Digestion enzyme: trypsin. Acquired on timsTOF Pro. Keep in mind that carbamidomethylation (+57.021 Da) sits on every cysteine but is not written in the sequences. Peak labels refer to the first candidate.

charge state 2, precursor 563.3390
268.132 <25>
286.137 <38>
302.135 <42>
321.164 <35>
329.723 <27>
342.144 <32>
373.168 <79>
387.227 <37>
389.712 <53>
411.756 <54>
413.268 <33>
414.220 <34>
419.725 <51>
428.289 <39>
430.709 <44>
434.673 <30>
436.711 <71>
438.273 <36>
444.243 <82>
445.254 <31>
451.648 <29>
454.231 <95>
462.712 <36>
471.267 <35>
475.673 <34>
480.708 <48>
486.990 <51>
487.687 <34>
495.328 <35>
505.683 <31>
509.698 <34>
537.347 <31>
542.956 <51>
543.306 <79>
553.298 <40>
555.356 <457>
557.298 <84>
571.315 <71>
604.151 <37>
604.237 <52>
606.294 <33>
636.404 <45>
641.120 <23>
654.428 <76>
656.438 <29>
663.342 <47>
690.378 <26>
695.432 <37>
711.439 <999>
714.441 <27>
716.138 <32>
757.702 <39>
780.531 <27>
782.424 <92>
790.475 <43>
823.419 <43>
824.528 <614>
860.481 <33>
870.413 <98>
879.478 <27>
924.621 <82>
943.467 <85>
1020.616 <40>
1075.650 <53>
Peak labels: y5 at 555.356, y6 at 654.428, y7 at 711.439, y8 at 824.528, b3 at 302.135, b6 at 571.315, b5-H2O at 454.231, b6-H2O at 553.298
Interpretation: DSVLGVPGLIR
Conf.: good
Modified residues: none
Calculated monoisotopic mass: 1124.6554 Da
Cleavages seen: 4 of 10
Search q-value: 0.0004
Observed mass: 1124.663 Da
Residues the ladder does not order: D1-V3, P7-R11